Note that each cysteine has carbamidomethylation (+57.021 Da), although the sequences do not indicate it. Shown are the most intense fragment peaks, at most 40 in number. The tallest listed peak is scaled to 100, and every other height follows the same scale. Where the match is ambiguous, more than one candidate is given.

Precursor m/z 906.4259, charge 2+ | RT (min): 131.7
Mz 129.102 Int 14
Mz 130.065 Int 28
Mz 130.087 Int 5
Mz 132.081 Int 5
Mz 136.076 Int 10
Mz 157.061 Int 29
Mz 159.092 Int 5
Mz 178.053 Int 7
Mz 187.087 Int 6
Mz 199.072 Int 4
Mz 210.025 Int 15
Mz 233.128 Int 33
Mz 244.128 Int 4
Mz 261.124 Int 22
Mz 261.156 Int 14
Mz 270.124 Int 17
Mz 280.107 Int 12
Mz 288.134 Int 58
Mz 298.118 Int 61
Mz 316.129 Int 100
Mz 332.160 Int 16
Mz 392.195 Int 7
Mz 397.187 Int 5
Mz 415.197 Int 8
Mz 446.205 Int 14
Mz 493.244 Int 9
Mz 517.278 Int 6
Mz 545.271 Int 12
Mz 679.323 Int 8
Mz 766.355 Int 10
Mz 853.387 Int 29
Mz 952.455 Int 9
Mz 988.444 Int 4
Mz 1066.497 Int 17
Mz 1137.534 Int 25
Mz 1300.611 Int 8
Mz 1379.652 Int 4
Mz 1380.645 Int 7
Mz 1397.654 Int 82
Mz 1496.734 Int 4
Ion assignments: y2 +NK at 261.156, y3 +M at 392.195, y4 +T at 493.244, y5 +W at 679.323, y6 +S at 766.355, y7 +S at 853.387, y8 +V at 952.455, y9 +N at 1066.497, y10 +A at 1137.534, y12 +PY at 1397.654, b2 +EW at 316.129, b3 +V at 415.197, y1-H2O at 129.102, y1-NH3 at 130.087, y2-NH3 at 244.128, y12-H2O at 1379.652, b2-H2O at 298.118, b3-H2O at 397.187, a2 at 288.134, int(PY-CO) at 233.128, int(PY) at 261.124, int(PYA) at 332.160, int(PYAN) at 446.205, int(PYANV) at 545.271, imm Y at 136.076, imm W at 159.092
Match: EWVPYANVSSWTMNK (confidence 0.99)
Elemental formula: C83H118N20O24S
Calculated mass: 1810.8349 Da
Precursor error: +1.3 ppm
Intensity explained: 79%
Backbone bonds with an ion: 11 of 14
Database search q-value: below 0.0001
From protein: Uncharacterized protein (LtaPh_0704600, A0A640K9I7)
Protein's organism: Leishmania tarentolae
Precursor neutral mass: 1810.837 Da

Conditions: Species listed for the study: Leishmania tarentolae and Trypanosoma cruzi cruzi. Enzyme used for proteolysis: trypsin. Spectra from Q Exactive.